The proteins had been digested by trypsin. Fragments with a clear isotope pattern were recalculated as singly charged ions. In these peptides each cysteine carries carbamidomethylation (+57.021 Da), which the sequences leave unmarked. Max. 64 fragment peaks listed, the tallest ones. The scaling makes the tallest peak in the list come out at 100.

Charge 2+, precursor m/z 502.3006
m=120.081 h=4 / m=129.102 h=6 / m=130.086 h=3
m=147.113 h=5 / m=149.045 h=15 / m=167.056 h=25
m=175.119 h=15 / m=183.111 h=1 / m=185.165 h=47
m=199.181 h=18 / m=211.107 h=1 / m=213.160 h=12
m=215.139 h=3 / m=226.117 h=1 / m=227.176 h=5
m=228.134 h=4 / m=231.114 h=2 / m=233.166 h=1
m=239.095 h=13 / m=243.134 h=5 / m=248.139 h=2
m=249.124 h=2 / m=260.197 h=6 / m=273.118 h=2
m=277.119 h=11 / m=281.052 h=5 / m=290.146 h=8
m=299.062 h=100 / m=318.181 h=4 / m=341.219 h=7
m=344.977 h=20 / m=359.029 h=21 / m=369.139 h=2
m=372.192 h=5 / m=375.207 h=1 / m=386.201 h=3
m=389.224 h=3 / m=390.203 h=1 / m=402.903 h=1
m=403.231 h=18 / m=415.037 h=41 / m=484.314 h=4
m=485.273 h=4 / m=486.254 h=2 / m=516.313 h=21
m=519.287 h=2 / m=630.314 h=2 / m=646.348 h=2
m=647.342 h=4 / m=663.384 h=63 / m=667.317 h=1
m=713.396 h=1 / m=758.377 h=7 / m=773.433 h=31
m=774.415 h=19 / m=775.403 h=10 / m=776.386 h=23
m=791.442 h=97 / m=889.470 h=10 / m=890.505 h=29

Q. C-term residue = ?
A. It is arginine (R).

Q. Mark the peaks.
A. 175.119 is y1, 290.146 is y2, 403.231 is y3, 516.313 is y4, 663.384 is y5, 791.442 is y6, 890.505 is y7, 213.160 is b2, 341.219 is b3, 273.118 is y2-17, 386.201 is y3-17, 773.433 is y6-18, 774.415 is y6-17, 185.165 is a2, 199.181 is IL-28 internal, 227.176 is IL internal, 228.134 is VQ internal, 120.081 is imm. F

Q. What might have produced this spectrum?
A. IVQFILDR
Estimated confidence: high, 99%

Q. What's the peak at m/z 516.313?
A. For m/z 516.313, the assignment is y4: the last 4 residues (ILDR), charge 1+.

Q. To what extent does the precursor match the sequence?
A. m/z calculated: 502.3004. Resulting error: +0.4 ppm.

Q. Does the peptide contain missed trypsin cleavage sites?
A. No site was missed.

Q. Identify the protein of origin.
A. Anoctamin (LOC118262208, A0A9R0CU26, Spodoptera frugiperda), residues 335 to 342; number of other genes with the same peptide: 3.